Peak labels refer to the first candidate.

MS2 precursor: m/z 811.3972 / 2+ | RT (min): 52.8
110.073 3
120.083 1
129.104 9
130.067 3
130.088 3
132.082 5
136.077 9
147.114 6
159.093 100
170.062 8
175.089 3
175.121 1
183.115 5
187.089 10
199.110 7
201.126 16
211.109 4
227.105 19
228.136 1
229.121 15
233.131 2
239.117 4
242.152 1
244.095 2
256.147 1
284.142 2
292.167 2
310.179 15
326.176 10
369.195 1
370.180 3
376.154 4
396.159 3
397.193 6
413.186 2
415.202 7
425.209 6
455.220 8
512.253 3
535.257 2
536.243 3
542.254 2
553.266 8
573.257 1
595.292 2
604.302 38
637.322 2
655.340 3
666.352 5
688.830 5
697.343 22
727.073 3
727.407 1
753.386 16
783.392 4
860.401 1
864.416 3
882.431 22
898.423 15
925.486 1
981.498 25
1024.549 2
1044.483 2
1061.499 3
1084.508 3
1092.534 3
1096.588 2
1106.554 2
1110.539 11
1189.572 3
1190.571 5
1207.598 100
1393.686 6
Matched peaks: y1-H2O 129.104, y1-NH3 130.088, imm Y 136.077, y1 147.114, imm W 159.093, int PE-CO 199.110, a2 201.126, b2-H2O 211.109, int PE 227.105, b2 229.121, int LQ 242.152, int QD 244.095, int WP-CO 256.147, int WP 284.142, y2-H2O 292.167, y2 310.179, int PEV 326.176, b3-H2O 397.193, int WPE 413.186, b3 415.202, y3 425.209, int PEVE 455.220, b4 512.253, y4-H2O 535.257, y4-NH3 536.243, int PEVES 542.254, y4 553.266, y10-H2O++ 595.292, y10++ 604.302, int PEVESL 655.340, y5 666.352, y11-NH3++ 688.830, y11++ 697.343, y6 753.386, y7-H2O 864.416, y7 882.431, y8 981.498, y9-H2O 1092.534, y9 1110.539, y10-NH3 1190.571, y10 1207.598, y11 1393.686
Match: EVWPEVESLQDYK
Probability: 99%
Not ruled out: none
Mods: none
Chemical formula: C74H108N16O25
Explained intensity: 84%
Source protein: Cyclin-dependent kinase 1 (CDK1, P06493)
Observed mass: 1620.780 Da
Residues the ladder does not order: E1-V2

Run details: Material from Homo sapiens was analysed. Method used for fragmentation: HCD.